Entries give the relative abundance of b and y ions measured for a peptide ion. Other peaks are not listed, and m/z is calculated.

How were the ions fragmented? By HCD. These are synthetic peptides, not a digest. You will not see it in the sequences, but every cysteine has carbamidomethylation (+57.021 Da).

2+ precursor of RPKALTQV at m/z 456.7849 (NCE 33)
<peaks>
118.086 / 24.0% y1
246.145 / 29.0% y2
254.161 / 30.0% b2
283.692 / 9.0% b5++
334.216 / 18.0% b6++
347.193 / 7.0% y3
382.256 / 15.0% b3
398.245 / 38.0% b7++
453.293 / 38.0% b4
566.377 / 100.0% b5
667.425 / 52.0% b6
795.484 / 39.0% b7
</peaks>

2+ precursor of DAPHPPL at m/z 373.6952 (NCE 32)
<peaks>
132.102 / 8.0% y1
187.071 / 8.0% b2
229.155 / 26.0% y2
280.663 / 3.0% y5++
326.207 / 100.0% y3
421.183 / 2.0% b4
463.266 / 2.0% y4
560.319 / 5.0% y5
</peaks>

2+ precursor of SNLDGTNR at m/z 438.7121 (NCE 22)
<peaks>
175.119 / 7.0% y1
202.082 / 100.0% b2
289.162 / 5.0% y2
315.166 / 18.0% b3
338.175 / 10.0% y6++
390.210 / 8.0% y3
395.196 / 5.0% y7++
430.193 / 24.0% b4
447.231 / 78.0% y4
562.258 / 96.0% y5
675.342 / 76.0% y6
</peaks>

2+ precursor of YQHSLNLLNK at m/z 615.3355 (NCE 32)
<peaks>
147.113 / 29.0% y1
261.156 / 70.0% y2
292.129 / 28.0% b2
372.177 / 4.0% b6++
374.240 / 15.0% y3
428.719 / 3.0% b7++
429.188 / 33.0% b3
469.775 / 100.0% y8++
487.324 / 7.0% y4
516.220 / 12.0% b4
533.804 / 6.0% y9++
601.367 / 14.0% y5
629.304 / 7.0% b5
714.451 / 19.0% y6
743.347 / 20.0% b6
801.483 / 58.0% y7
856.431 / 37.0% b7
938.542 / 82.0% y8
969.515 / 14.0% b8
1083.558 / 5.0% b9
</peaks>

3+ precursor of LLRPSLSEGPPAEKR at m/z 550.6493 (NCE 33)
<peaks>
175.119 / 13.0% y1
227.175 / 3.0% b2
284.184 / 1.0% b5++
300.677 / 12.0% y5++
303.214 / 13.0% y2
340.726 / 2.0% b6++
349.203 / 46.0% y6++
377.714 / 22.0% y7++
383.277 / 7.0% b3
384.242 / 5.0% b7++
432.257 / 3.0% y3
442.235 / 4.0% y8++
448.764 / 3.0% b8++
485.751 / 5.0% y9++
503.294 / 10.0% y4
525.801 / 3.0% b10++
567.361 / 9.0% b5
574.327 / 1.0% b11++
600.346 / 100.0% y5
634.336 / 2.0% y12++
680.445 / 18.0% b6
697.399 / 29.0% y6
712.386 / 5.0% y13++
754.421 / 27.0% y7
767.477 / 16.0% b7
768.928 / 4.0% y14++
883.463 / 7.0% y8
896.520 / 20.0% b8
953.541 / 55.0% b9
970.495 / 4.0% y9
</peaks>

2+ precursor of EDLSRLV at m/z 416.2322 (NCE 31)
<peaks>
118.086 / 7.0% y1
231.170 / 5.0% y2
245.077 / 6.0% b2
294.197 / 2.0% y5++
387.271 / 16.0% y3
474.303 / 100.0% y4
587.388 / 37.0% y5
601.294 / 2.0% b5
702.414 / 14.0% y6
</peaks>

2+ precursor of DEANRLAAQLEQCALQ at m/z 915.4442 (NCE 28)
<peaks>
147.076 / 100.0% y1
245.077 / 9.0% b2
260.160 / 97.0% y2
316.114 / 5.0% b3
331.198 / 11.0% y3
485.241 / 12.0% b9++
491.228 / 30.0% y4
541.783 / 24.0% b10++
586.258 / 16.0% b5
606.304 / 32.0% b11++
619.287 / 25.0% y5
670.334 / 33.0% b12++
699.342 / 30.0% b6
748.329 / 8.0% y6
750.349 / 75.0% b13++
770.379 / 93.0% b7
785.868 / 33.0% b14++
841.416 / 72.0% b8
842.410 / 22.0% b15++
861.413 / 11.0% y7
969.475 / 97.0% b9
989.472 / 9.0% y8
1060.509 / 7.0% y9
1082.559 / 76.0% b10
1211.601 / 74.0% b11
1339.660 / 38.0% b12
1499.691 / 6.0% b13
1570.728 / 11.0% b14
</peaks>

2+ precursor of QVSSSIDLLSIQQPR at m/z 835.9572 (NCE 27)
<peaks>
175.119 / 3.0% y1
228.134 / 37.0% b2
272.172 / 37.0% y2
315.166 / 10.0% b3
400.230 / 23.0% y3
489.230 / 4.0% b5
528.289 / 41.0% y4
602.314 / 2.0% b6
641.373 / 24.0% y5
717.341 / 6.0% b7
728.405 / 100.0% y6
830.425 / 7.0% b8
841.489 / 67.0% y7
943.509 / 8.0% b9
954.573 / 31.0% y8
1069.600 / 81.0% y9
1182.684 / 28.0% y10
1269.716 / 23.0% y11
1356.748 / 20.0% y12
1443.780 / 78.0% y13
</peaks>

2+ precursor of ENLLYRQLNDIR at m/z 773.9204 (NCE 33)
<peaks>
175.119 / 12.0% y1
244.093 / 6.0% b2
288.203 / 100.0% y2
357.177 / 6.0% b3
470.261 / 1.0% b4
630.357 / 1.0% y5
709.399 / 5.0% y11++
758.416 / 3.0% y6
789.425 / 2.0% b6
1259.638 / 49.0% b10
1372.722 / 1.0% b11
</peaks>

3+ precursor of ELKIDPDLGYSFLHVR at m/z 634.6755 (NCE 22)
<peaks>
175.119 / 14.3% y1
274.187 / 14.3% y2
379.719 / 42.8% y6++
411.246 / 42.8% y3
461.251 / 28.6% y7++
489.761 / 42.8% y8++
491.266 / 14.3% b9++
524.330 / 42.8% y4
546.303 / 71.4% y9++
599.340 / 28.6% b5
616.314 / 14.3% b11++
652.343 / 100.0% y11++
671.399 / 42.8% y5
709.857 / 42.8% y12++
758.431 / 85.7% y6
766.399 / 57.1% y13++
811.420 / 42.8% b7
830.446 / 28.6% y14++
921.494 / 14.3% y7
978.516 / 42.8% y8
981.525 / 42.8% b9
</peaks>

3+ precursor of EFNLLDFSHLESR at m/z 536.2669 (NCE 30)
<peaks>
175.119 / 3.0% y1
262.151 / 22.0% y2
277.118 / 6.0% b2
321.172 / 19.0% y5++
364.688 / 22.0% y6++
438.222 / 37.0% y7++
495.736 / 89.0% y8++
504.278 / 24.0% y4
552.278 / 100.0% y9++
608.820 / 22.0% y10++
641.337 / 20.0% y5
665.841 / 18.0% y11++
728.369 / 27.0% y6
875.437 / 15.0% y7
990.464 / 24.0% y8
1103.548 / 10.0% y9
</peaks>

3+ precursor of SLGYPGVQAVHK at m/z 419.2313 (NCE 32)
<peaks>
147.113 / 11.0% y1
201.123 / 15.0% b2
258.145 / 5.0% b3
284.172 / 19.0% y2
369.716 / 1.0% y7++
383.240 / 4.0% y3
418.243 / 100.0% y8++
421.208 / 2.0% b4
454.277 / 9.0% y4
499.775 / 2.0% y9++
575.282 / 2.0% b6
582.336 / 11.0% y5
681.404 / 7.0% y6
738.426 / 21.0% y7
835.478 / 22.0% y8
</peaks>

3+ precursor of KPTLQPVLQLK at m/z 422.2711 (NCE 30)
<peaks>
147.113 / 10.0% y1
226.155 / 42.0% b2
251.173 / 2.0% y4++
260.197 / 30.0% y2
284.676 / 10.0% b5++
327.203 / 20.0% b3
333.203 / 4.0% b6++
349.234 / 41.0% y6++
388.255 / 16.0% y3
440.287 / 67.0% b4
501.340 / 100.0% y4
568.345 / 64.0% b5
600.408 / 30.0% y5
665.398 / 1.0% b6
697.461 / 87.0% y6
764.466 / 1.0% b7
</peaks>